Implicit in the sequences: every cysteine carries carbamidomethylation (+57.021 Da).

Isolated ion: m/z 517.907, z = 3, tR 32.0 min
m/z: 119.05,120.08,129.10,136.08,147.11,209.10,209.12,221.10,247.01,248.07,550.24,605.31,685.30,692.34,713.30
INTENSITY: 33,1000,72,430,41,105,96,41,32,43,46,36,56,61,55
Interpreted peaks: 120.08 -> imm(F), 136.08 -> imm(Y), 129.10 -> y1-H2O, 692.34 -> y6, 713.30 -> b5, 550.24 -> b4, 248.07 -> internal SC, 147.11 -> y1, 605.31 -> y5
Proposed peptide: MRDFYFSCLNAK, 0.90
Mods: only the fixed ones | Chemical formula: C69H102N18O19S2 | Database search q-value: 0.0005 | From protein: Neprilysin (A0A646QID6)

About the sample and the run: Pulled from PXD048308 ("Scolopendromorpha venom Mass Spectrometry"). Recorded for this sample: organism: Hemiscolopendra marginata; material: whole venom; extract: tryptic digest with spiked E. coli protein standards. Enzyme used for proteolysis: trypsin. MS instrument: Q Exactive HF.